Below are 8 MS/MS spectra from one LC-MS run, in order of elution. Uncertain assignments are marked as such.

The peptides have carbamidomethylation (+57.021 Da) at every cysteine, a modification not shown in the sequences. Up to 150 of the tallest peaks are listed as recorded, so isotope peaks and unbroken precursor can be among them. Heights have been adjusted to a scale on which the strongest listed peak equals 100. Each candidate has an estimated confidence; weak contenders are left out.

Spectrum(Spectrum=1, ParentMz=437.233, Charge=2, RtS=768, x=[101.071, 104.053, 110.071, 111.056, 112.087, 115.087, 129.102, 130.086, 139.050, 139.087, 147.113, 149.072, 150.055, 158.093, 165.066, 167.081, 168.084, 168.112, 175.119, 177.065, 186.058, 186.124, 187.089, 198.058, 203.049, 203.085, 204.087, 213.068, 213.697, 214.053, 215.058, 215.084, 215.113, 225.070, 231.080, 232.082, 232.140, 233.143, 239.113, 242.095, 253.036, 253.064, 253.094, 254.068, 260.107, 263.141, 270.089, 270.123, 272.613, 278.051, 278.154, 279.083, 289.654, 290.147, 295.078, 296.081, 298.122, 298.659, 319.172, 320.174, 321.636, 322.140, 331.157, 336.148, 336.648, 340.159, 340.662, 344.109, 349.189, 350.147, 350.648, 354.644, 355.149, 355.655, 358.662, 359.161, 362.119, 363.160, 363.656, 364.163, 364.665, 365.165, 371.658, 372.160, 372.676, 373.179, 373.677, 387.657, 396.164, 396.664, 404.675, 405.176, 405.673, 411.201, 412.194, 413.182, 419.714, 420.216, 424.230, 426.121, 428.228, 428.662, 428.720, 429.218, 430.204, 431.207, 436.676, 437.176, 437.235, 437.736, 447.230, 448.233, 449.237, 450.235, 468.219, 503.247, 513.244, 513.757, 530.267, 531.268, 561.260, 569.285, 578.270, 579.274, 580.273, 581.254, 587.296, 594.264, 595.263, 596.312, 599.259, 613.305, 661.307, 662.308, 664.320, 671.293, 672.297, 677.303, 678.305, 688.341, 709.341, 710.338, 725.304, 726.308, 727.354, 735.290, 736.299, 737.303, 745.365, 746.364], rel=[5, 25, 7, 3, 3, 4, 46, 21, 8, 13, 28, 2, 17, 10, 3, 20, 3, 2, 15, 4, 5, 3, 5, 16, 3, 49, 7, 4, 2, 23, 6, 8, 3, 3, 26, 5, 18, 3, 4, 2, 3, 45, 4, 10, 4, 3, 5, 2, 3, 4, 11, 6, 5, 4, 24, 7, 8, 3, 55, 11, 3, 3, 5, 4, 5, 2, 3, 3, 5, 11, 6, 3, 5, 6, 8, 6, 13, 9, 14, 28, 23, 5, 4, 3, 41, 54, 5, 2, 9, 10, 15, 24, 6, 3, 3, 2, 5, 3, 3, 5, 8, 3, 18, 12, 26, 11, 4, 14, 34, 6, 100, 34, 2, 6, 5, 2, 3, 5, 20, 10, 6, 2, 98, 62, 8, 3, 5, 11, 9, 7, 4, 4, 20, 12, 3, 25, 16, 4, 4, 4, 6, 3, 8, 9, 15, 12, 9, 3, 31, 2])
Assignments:
y1-H2O+ 129.10
parent++ 437.24
y7+ 745.37
y1+ 147.11
imm(M) 104.05
y1-NH3+ 130.09
parent-NH3++ 428.72
b7+ 727.35
parent-NH3++ M+1 429.22
y2+ 278.15
parent-H2O++ 428.23
b6+ 596.31
imm(H) 110.07
y4+ 450.24
b7-H2O+ 709.34
parent++ M+1 437.74
y5+ 587.30
y3+ 349.19
b6-H2O++ 289.65
b6-NH3++ 290.15
y6+ 688.34
b6++ 298.66
b4+ 424.23
b5++ 263.14
b2+ 186.12
b7-H2O+ M+1 710.34
y7+ M+1 746.36
y5-H2O+ 569.29
b2-H2O+ 168.11
Sequences that fit: {"KGTHTAMK": "probable, 95%"}

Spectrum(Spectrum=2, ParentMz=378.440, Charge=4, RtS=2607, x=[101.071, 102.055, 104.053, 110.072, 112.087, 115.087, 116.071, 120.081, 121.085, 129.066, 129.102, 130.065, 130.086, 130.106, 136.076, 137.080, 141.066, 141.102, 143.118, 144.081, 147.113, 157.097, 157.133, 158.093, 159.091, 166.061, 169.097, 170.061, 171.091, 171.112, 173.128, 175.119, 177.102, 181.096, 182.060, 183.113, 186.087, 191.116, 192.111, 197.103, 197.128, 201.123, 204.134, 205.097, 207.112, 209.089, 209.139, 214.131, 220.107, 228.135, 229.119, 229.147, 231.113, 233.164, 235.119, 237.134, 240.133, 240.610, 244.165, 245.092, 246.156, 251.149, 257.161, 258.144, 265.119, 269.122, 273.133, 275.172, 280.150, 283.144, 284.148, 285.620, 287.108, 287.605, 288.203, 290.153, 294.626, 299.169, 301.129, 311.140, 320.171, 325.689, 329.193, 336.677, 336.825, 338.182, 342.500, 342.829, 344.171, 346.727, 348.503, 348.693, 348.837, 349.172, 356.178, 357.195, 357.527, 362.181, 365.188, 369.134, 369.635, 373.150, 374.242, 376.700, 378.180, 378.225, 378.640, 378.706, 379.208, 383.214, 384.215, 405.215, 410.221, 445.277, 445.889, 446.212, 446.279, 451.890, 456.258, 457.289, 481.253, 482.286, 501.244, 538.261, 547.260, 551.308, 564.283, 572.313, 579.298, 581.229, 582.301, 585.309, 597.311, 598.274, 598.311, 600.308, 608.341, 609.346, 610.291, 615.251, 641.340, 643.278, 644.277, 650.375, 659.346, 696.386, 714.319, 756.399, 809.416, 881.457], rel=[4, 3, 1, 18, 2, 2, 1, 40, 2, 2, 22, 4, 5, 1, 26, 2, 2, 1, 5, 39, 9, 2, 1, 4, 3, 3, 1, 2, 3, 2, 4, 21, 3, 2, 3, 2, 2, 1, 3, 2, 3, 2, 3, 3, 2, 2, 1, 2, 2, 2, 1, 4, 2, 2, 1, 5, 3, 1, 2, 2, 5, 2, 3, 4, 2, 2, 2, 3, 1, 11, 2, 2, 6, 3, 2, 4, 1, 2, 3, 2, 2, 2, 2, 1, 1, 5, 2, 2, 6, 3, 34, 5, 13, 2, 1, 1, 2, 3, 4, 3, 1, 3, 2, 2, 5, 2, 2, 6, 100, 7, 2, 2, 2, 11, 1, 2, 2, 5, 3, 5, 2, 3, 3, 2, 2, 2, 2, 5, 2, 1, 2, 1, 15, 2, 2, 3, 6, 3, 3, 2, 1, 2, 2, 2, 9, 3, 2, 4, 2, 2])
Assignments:
imm(Y) 136.08
y1+ 175.12
imm(H) 110.07
y5+ 597.31
y3+ 383.21
b3+ 338.18
y6++ 348.69
y2+ 246.16
a2+ 173.13
y1-NH3+ 158.09
y5-H2O++ 290.15
y4+ 482.29
b4+ 501.24
imm(E) 102.06
y3++ 192.11
y5+ M+1 598.31
b3-H2O+ 320.17
int. GAV 228.14
b2+ 201.12
b2-H2O+ 183.11
imm(R-NH3) 112.09
y9+ 881.46
imm(Y) M+1 137.08
int. GGA 186.09
b13+++ 446.21
y5-H2O+ 579.30
y3+ M+1 384.22
Sequences that fit: {"TVHYEGGAVS[Formyl]VHAR": "probable, 90%"}

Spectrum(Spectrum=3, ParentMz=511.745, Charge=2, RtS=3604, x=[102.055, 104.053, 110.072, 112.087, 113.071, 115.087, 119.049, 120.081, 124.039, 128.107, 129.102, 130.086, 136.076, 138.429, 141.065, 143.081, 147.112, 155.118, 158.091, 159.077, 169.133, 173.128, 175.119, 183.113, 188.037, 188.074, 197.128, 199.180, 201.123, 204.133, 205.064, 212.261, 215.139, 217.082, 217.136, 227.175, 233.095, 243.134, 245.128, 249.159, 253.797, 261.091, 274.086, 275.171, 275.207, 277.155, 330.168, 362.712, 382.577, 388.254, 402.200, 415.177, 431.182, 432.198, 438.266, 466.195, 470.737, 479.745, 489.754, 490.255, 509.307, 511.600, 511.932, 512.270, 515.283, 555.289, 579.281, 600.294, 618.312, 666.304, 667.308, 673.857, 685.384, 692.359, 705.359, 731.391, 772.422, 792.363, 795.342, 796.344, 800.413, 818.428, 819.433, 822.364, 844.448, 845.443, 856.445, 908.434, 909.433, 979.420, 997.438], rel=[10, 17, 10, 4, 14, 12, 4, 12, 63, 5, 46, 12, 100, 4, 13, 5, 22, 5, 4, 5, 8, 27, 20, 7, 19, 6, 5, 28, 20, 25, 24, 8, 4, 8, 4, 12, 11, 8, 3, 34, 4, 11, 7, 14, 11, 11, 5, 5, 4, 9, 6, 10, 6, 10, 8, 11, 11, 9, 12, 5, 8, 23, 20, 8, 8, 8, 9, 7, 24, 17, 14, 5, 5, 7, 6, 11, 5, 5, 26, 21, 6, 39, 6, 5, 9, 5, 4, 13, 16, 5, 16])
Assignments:
y1-H2O+ 129.10
y8+ 818.43
y2+ 204.13
b2+ 205.06
y6+ 618.31
y1+ 147.11
imm(M) 104.05
y3+ 275.17
b2-CH4SO+ 141.07
y1-NH3+ 130.09
y7+ 731.39
y4+ 388.25
parent-CH4SO++ 479.75
b3-H2O+ 274.09
y6-H2O+ 600.29
y8-H2O+ 800.41
y8+ M+1 819.43
Sequences that fit: {"GM[Oxidation]SIS[Formyl]DLAGK": "probable, 90%"}

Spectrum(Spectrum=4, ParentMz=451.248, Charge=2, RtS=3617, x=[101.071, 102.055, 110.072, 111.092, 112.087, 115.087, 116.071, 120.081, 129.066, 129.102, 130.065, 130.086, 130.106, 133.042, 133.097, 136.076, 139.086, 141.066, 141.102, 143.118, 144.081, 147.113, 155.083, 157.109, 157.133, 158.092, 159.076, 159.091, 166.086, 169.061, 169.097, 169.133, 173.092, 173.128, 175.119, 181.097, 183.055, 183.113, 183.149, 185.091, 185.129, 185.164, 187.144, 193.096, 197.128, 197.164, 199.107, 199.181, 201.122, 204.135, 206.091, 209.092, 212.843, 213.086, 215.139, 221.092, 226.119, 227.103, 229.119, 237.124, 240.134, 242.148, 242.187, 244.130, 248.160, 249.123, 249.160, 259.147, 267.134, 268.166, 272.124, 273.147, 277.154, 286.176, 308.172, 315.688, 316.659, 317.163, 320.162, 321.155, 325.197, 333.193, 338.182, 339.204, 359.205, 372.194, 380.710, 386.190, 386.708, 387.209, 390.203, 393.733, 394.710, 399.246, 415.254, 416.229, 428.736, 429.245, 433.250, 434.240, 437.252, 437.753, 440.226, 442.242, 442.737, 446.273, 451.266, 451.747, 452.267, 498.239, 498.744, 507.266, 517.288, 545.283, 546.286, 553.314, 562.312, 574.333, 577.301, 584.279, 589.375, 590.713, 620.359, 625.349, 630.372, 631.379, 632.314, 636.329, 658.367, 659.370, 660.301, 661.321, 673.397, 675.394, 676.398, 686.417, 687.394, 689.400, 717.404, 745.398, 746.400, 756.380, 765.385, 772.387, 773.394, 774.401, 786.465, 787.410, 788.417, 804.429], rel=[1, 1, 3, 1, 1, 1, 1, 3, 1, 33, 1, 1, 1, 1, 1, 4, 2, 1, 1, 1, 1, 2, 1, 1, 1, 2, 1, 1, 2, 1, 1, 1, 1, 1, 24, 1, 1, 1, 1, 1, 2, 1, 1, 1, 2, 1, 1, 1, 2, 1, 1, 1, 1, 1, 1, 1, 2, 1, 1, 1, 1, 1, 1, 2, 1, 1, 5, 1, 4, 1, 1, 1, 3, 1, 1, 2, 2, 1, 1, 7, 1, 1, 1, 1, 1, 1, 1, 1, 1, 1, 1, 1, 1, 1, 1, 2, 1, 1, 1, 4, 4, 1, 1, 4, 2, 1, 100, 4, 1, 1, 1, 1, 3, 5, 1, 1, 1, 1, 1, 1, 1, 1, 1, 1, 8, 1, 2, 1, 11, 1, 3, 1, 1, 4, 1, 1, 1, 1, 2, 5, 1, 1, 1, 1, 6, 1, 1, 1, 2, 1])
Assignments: no assignments
Sequences that fit: unknown

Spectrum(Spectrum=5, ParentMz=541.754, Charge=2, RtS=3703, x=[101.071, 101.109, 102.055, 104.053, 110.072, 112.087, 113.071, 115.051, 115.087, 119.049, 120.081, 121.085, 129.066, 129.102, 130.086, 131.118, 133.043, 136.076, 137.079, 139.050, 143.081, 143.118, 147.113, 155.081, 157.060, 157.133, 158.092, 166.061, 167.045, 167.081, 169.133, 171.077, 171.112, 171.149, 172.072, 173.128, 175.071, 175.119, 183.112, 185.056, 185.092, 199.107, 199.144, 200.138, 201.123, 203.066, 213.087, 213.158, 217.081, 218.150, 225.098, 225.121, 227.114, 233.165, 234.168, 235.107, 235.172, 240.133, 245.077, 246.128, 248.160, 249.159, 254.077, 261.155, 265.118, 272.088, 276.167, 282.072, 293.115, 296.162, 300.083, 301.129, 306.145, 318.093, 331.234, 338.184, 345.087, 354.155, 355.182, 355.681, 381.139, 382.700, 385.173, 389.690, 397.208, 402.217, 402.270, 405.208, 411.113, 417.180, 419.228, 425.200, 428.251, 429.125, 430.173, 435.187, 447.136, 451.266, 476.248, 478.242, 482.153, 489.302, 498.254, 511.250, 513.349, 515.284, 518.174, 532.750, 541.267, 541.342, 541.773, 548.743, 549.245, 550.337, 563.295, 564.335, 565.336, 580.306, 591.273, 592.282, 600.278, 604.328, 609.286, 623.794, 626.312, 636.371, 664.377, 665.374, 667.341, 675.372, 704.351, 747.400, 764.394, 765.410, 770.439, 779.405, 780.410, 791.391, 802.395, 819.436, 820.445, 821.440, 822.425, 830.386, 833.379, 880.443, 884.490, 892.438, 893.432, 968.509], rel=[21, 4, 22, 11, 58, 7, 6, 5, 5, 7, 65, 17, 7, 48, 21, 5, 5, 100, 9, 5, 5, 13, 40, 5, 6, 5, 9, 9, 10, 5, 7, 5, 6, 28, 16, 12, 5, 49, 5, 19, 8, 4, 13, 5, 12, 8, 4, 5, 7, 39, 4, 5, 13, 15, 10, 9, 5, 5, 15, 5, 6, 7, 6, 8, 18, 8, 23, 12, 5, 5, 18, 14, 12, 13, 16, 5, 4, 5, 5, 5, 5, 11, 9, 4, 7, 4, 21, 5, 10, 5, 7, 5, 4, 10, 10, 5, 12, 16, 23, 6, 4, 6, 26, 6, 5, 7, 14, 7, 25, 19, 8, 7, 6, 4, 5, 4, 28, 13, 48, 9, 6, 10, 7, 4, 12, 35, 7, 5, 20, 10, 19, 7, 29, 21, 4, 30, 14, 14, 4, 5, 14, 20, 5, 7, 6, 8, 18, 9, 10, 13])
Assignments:
imm(Y) 136.08
y1-H2O+ 129.10
y1+ 147.11
y2+ 218.15
y6+ 636.37
y5+ 565.34
imm(E) 102.06
y1-NH3+ 130.09
y7+ 765.41
y4+ 402.27
b2-H2O+ 185.06
b3-H2O+ 300.08
y3+ 331.23
b5+ 518.17
b3+ 318.09
int. AYA 306.15
b4+ 447.14
y2-NH3+ 201.12
b4-H2O+ 429.13
imm(Y) M+1 137.08
b2+ 203.07
y8+ 880.44
int. AYAI 419.23
parent-H2O++ 532.75
y7-H2O+ 747.40
a2+ 175.07
int. EAYA 435.19
y2-H2O+ 200.14
imm(K) 101.11
Sequences that fit: {"[Formyl]-SSDEAYAIAK": "likely, 75%", "S[Formyl]SDEAYAIAK": "unlikely, 5%", "SS[Formyl]DEAYAIAK": "unlikely, 5%"}
The fragments leave the site open.

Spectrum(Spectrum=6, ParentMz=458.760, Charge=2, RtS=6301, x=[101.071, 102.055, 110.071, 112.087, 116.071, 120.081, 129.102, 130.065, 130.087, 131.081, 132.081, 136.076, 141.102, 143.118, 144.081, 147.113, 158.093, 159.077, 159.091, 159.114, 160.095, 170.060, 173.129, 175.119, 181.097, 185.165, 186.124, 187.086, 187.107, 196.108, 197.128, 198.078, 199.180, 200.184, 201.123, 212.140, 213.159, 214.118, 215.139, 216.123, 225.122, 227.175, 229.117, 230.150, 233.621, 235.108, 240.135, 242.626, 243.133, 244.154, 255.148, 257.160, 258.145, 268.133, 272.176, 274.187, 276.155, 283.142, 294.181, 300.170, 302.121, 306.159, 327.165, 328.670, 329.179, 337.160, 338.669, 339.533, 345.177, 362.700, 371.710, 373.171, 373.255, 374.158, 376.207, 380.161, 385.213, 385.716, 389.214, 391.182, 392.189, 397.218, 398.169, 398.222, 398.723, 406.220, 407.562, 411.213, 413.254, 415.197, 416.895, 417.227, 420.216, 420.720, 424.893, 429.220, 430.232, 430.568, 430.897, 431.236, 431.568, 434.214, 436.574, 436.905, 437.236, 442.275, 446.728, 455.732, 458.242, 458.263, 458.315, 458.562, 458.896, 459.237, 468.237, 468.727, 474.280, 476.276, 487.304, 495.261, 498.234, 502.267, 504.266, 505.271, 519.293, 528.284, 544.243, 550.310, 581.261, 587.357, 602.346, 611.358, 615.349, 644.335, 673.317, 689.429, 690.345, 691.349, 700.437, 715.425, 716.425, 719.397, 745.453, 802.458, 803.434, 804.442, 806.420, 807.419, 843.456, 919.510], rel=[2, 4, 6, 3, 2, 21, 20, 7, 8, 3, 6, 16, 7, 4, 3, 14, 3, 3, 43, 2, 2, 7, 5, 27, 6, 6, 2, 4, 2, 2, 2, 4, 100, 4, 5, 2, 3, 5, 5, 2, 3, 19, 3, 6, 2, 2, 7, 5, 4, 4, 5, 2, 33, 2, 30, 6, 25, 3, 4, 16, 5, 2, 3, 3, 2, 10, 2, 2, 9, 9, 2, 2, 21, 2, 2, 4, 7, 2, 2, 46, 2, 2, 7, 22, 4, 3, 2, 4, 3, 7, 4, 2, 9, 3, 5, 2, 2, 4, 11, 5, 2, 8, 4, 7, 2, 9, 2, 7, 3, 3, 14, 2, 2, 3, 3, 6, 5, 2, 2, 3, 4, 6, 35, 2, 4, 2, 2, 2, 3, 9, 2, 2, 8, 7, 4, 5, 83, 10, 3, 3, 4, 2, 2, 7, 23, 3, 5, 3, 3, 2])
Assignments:
a2+ 199.18
y5+ 690.35
y3+ 391.18
imm(W) 159.09
y4+ 504.27
y2-H2O+ 258.15
int. LW-CO 272.18
y2+ 276.16
y6+ 803.43
y1-H2O+ 129.10
b2+ 227.18
int. LW 300.17
y1+ 147.11
y5+ M+1 691.35
y5-NH3++ 337.16
y1-NH3+ 130.09
int. WID 415.20
int. ID-CO 201.12
y5-NH3+ 673.32
a2+ M+1 200.18
int. ID 229.12
b3+ 413.25
y6+ M+1 804.44
y3-NH3+ 374.16
int. WIDT[Formyl] 544.24
y4+ M+1 505.27
int. LWID 528.28
y3-H2O+ 373.17
y3+ M+1 392.19
imm(W) M+1 160.10
Sequences that fit: {"LLWIDT[Formyl]K": "probable, 90%"}

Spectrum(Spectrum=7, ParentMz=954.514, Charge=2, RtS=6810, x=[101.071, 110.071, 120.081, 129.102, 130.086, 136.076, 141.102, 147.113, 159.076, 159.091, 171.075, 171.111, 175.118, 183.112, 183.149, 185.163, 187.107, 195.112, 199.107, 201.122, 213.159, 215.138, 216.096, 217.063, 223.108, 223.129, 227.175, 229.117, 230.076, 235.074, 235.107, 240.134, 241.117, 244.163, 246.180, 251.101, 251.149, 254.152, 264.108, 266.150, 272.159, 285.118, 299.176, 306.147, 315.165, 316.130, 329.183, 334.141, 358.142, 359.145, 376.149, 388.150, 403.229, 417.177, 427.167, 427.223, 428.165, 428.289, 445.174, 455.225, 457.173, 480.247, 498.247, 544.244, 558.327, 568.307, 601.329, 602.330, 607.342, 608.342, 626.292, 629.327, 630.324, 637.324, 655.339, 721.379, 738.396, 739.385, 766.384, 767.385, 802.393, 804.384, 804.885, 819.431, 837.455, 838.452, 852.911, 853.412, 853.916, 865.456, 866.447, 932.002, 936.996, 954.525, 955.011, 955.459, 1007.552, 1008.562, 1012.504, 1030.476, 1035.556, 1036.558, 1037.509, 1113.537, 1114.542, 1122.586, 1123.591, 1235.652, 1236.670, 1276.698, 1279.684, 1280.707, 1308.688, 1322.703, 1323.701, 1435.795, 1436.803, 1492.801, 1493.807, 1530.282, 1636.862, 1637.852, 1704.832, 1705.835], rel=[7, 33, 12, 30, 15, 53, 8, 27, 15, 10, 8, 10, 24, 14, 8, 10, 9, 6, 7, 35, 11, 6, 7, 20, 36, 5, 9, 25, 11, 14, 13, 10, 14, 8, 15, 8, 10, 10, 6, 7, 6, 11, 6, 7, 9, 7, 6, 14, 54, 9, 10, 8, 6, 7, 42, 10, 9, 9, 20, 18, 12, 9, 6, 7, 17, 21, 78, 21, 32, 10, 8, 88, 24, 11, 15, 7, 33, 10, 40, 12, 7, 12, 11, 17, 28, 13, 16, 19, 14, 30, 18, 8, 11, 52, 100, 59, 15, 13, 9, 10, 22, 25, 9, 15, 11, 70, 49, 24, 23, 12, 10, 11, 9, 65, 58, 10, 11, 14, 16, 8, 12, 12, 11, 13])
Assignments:
y5+ 629.33
y10+ 1122.59
y12+ 1322.70
y12+ M+1 1323.70
y10+ M+1 1123.59
y6+ 766.38
y14-NH3++ 738.40
imm(H) 110.07
y7+ 865.46
y9+ M+1 1036.56
y5+ M+1 630.32
y1+ 175.12
y9+ 1035.56
b7-H2O+ 568.31
b6-H2O+ 455.23
y14+ M+1 1493.81
b8-H2O+ 655.34
b2+ 159.08
y14+ 1492.80
y6+ M+1 767.39
y16+ 1636.86
y16+ M+1 1637.85
y13+ M+1 1436.80
y13+ 1435.80
b14+ 1279.68
b3-H2O+ 254.15
int. GIGS 315.17
a3+ 244.16
b3+ 272.16
b4+ 329.18
y3+ 403.23
Sequences that fit: {"TGIGSGLSLSGIVHPELS[Formyl]R": "likely, 75%", "TGIGSGLSLS[Formyl]GIVHPELSR": "unlikely, 5%"}
The fragments leave the site open.

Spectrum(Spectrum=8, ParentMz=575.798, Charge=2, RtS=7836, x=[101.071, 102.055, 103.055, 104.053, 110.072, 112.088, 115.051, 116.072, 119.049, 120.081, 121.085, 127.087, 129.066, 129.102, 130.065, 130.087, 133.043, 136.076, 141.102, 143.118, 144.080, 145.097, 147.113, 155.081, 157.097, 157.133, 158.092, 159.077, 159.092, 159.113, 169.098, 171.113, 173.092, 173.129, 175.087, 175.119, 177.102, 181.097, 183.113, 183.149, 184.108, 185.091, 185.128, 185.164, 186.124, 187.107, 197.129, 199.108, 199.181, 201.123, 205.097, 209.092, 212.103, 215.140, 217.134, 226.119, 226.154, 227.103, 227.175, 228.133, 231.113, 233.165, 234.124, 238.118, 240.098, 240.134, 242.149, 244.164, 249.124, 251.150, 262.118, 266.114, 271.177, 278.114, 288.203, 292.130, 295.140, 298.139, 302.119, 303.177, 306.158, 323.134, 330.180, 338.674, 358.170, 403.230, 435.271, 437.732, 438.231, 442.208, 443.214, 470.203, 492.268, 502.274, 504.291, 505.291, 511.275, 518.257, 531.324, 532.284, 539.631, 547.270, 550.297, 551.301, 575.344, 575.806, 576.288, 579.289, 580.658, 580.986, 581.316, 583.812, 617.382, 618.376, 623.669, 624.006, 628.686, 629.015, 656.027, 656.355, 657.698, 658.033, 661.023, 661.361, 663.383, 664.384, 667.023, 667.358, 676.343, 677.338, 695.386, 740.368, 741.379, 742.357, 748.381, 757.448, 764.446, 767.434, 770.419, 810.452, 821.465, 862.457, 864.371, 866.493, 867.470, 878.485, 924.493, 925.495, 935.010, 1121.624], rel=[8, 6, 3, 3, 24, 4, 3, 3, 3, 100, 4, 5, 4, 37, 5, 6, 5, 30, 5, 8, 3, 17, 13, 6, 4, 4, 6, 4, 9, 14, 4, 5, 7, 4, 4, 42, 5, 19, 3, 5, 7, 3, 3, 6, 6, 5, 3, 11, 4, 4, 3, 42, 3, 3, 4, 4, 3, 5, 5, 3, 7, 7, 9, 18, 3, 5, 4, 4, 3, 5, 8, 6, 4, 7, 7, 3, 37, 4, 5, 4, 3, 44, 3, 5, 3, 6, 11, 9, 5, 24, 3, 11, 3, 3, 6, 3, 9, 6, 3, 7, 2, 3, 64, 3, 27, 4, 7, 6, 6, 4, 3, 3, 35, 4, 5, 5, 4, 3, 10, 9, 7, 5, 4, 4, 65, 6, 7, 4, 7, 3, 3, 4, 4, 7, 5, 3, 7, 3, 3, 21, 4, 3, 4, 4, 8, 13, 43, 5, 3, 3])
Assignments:
imm(F) 120.08
y5+ 663.38
y4+ 550.30
b4-H2O+ 323.13
y8+ 924.49
b2-H2O+ 209.09
y1+ 175.12
y6+ 810.45
b5-H2O+ 470.20
y3+ 435.27
a2+ 199.11
y9++ 511.28
y7+ 867.47
int. GGF 262.12
y4-H2O+ 532.28
y2+ 288.20
b3-H2O+ 266.11
y1-NH3+ 158.09
int. PG 155.08
y5+ M+1 664.38
a1+ 102.06
y8+ M+1 925.50
b2+ 227.10
int. PG-CO 127.09
int. GF-CO 177.10
imm(F) M+1 121.09
imm(R-NH3) 112.09
y2-NH3+ 271.18
int. PGG 212.10
int. GG 115.05
y4+ M+1 551.30
int. GF 205.10
y9-H2O++ 502.27
Sequences that fit: {"EPGGFLS[Formyl]FLR": "probable, 90%"}

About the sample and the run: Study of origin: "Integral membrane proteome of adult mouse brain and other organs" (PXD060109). Sample: Mus musculus. Sample details: genotype: wild type; material: heart; extract: integral membrane fraction (carbonate-extracted); time: adult. Digest: trypsin.